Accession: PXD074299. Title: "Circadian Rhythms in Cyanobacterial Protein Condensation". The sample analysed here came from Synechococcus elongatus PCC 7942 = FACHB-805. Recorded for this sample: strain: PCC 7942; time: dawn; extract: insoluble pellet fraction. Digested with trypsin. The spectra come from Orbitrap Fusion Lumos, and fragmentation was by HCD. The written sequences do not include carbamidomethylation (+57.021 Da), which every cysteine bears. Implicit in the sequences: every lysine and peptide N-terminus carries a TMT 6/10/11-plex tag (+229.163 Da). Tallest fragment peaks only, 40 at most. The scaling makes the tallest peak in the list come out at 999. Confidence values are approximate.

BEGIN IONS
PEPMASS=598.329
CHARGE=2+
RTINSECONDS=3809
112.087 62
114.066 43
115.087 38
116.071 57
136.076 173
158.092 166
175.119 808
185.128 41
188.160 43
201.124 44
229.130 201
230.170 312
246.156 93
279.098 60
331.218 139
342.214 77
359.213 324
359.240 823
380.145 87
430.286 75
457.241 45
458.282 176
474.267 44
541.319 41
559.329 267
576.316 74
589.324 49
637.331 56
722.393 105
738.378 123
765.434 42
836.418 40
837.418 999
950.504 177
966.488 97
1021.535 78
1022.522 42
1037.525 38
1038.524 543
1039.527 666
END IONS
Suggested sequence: EVTYDLAR, secure, 99%
Formula: C50[13C]4H87N12[15N]O17; Explained intensity: 77%; Cleavages seen: 7 of 7; Measured neutral mass: 1194.643 Da; Stretches of unproven order: none
Interpreted peaks: 175.119 = y1, 246.156 = y2, 359.240 = y3, 474.267 = y4, 637.331 = y5, 738.378 = y6, 359.213 = b1, 458.282 = b2, 559.329 = b3, 722.393 = b4, 837.418 = b5, 950.504 = b6, 1021.535 = b7, 158.092 = y1-NH3, 229.130 = y2-NH3, 342.214 = y3-NH3, 457.241 = y4-NH3, 541.319 = b3-H2O, 331.218 = a1, 430.286 = a2, 589.324 = precursor-H2O²⁺, 185.128 = internal-LA, 201.124 = internal-VT, 279.098 = internal-YD, 380.145 = internal-TYD, 112.087 = immonium R-NH3, 136.076 = immonium Y, 230.170 = intact tag, 1022.522 = b7 M+1